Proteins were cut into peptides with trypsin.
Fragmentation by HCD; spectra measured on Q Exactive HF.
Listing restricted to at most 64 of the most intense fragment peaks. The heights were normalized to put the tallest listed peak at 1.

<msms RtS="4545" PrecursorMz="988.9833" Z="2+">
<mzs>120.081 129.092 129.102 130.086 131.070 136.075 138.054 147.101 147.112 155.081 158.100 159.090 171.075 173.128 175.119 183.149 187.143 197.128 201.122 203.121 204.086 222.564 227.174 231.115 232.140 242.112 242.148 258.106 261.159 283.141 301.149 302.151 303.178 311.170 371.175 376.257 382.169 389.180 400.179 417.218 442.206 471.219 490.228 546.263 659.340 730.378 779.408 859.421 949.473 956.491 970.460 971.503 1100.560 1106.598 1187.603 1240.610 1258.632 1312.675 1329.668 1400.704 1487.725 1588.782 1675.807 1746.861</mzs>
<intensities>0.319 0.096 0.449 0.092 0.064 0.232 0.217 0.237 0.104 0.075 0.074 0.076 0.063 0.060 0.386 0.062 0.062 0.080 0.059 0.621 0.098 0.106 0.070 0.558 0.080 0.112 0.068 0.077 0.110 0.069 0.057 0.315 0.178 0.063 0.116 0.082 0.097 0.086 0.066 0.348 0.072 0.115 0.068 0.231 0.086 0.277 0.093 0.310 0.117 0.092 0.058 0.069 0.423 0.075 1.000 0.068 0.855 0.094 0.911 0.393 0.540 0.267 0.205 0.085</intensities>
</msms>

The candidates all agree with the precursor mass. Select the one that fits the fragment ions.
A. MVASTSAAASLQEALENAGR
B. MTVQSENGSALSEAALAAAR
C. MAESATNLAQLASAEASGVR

A

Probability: 0.99
Identified fragments: 173.128 -> int. SL-CO, 175.119 -> y1, 201.122 -> int. SL, 203.121 -> a2, 231.115 -> b2, 232.140 -> y2, 242.148 -> int. LQ, 258.106 -> int. QE, 301.149 -> int. SAAA, 302.151 -> b3, 303.178 -> y3, 371.175 -> b4-H2O, 389.180 -> b4, 417.218 -> y4, 490.228 -> b5, 546.263 -> y5, 659.340 -> y6, 730.378 -> y7, 859.421 -> y8, 970.460 -> y9-NH3, 1100.560 -> y10, 1187.603 -> y11, 1240.610 -> y12-H2O, 1258.632 -> y12, 1329.668 -> y13, 1400.704 -> y14, 1487.725 -> y15, 1588.782 -> y16, 1675.807 -> y17, 1746.861 -> y18